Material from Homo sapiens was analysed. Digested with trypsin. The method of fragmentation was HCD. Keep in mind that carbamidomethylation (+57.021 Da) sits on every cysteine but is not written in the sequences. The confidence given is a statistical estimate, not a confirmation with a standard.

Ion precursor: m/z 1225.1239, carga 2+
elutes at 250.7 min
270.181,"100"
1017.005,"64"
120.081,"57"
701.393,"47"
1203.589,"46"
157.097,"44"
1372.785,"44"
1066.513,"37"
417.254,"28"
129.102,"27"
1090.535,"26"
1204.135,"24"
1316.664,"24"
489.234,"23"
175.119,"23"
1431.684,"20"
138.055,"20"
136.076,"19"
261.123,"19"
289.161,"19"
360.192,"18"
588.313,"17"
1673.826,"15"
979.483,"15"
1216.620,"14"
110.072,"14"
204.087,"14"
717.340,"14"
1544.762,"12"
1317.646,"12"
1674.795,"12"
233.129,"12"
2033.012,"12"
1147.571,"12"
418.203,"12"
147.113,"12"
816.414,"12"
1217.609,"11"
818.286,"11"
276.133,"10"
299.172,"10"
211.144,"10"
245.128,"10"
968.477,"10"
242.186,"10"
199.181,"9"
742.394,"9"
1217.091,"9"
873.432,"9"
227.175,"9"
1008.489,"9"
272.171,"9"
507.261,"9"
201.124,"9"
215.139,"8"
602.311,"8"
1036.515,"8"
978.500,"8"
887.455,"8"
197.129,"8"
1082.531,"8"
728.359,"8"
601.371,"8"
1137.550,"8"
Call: [Carbamyl]-LIFPYVELDLHSYDLGIENR, probability 99%
Molecular formula: C113H169N27O34; Theoretical neutral mass: 2448.2325 Da; Share of listed intensity explained: 71%; Bonds covered: 17 of 19; Protein: Isocitrate dehydrogenase [NADP] cytoplasmic (IDH1, O75874); Position in protein: 30-49; Species: Homo sapiens; Residues whose order the peaks leave open: Y5-V6, G16-I17
Labelled peaks: H immonium at 110.07, F immonium at 120.08, a1 at 129.10, Y immonium at 136.08, b1 at 157.10, y1 at 175.12, int(PY-CO) at 233.13, a2 at 242.19, int(FP) at 245.13, int(PY) at 261.12, b2 at 270.18, y2 at 289.16, int(PYV) at 360.19, b3 at 417.25, y3 at 418.20, int(PYVE) at 489.23, int(FPYV) at 507.26, y5 at 588.31, y6 at 701.39, int(PYVELD) at 717.34, y7 at 816.41, b7-H2O at 887.46, y16++ at 968.48, y8 at 979.48, y17-NH3++ at 1008.49, y17++ at 1017.01, y9 at 1066.51, y18++ at 1090.54, y10 at 1203.59, parent-NH3++ at 1216.62, y11 at 1316.66, y12 at 1431.68, y13 at 1544.76, y14 at 1673.83, y17 at 2033.01